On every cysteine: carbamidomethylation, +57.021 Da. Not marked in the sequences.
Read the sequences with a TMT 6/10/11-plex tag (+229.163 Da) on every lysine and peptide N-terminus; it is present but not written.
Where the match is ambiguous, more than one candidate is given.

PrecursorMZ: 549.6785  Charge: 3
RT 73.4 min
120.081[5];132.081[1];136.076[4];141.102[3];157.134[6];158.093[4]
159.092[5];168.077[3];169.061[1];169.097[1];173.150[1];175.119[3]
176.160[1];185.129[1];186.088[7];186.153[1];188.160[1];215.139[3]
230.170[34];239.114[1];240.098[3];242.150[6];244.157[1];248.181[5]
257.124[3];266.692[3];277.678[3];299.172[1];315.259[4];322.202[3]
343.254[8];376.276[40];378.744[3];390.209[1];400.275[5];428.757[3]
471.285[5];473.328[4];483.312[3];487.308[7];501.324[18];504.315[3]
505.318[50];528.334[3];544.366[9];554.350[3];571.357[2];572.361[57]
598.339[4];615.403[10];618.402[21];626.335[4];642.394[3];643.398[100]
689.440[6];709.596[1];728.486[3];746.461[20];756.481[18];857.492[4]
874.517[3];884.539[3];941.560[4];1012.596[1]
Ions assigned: y1 (376.276), y2 (505.318), b1 (343.254), b3 (487.308), b4 (643.398), b4(2+) (322.202), b5 (756.481), b5(2+) (378.744), y2-H2O(2+) (244.157), y6-NH3 (874.517), y8-NH3(2+) (572.361), a1 (315.259), tag ion (230.170)
Proposed peptides:
1. ISGRILSSVEK | 0.95
Modified residues: only the fixed ones
Calculated monoisotopic mass: 1646.0133 Da
Error: +0.3 ppm
Matched intensity: 60%
Backbone bonds with an ion: 6 of 10
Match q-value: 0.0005
From protein: Neurobeachin like 1 (Nbeal1, E9PYP2)
Organism: Mus musculus
Neutral mass: 1646.014 Da
Order not shown by the fragments: S2-G3, L6-V9

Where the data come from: Biological source: Mus musculus. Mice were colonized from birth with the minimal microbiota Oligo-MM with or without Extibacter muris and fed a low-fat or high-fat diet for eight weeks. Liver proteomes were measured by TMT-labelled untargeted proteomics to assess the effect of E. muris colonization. Conditions of this sample: material: liver. Protein cleavage by trypsin. For these measurements the instrument was Q Exactive HF.